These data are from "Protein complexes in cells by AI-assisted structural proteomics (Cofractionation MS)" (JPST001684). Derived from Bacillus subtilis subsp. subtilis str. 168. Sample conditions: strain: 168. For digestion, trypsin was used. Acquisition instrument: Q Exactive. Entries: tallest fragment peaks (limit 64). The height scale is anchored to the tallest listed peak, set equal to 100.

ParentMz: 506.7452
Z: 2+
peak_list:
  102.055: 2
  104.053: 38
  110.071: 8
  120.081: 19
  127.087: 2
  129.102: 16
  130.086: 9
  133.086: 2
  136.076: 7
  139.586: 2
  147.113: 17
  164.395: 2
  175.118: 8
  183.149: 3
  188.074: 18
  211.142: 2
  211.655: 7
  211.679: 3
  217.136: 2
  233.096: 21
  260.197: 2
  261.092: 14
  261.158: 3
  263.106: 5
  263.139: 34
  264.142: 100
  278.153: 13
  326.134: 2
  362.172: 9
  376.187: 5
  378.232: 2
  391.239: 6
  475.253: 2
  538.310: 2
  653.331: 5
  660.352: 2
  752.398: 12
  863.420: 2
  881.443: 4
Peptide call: MEVDFLMK - firm, 99%
Mods: none
Mass error: -1.1 ppm
Cleavages seen: 7 of 7
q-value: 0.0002
Organism: Bacillus subtilis
Residues the ladder does not order: none
Fragment annotation: 147.113 (y1), 278.153 (y2), 391.239 (y3), 538.310 (y4), 653.331 (y5), 752.398 (y6), 881.443 (y7), 261.092 (b2), 129.102 (y1-H2O), 130.086 (y1-NH3), 863.420 (y7-H2O), 233.096 (a2), 362.172 (int VDF), 376.187 (int DFL), 475.253 (int VDFL), 102.055 (immonium E), 104.053 (immonium M), 120.081 (immonium F)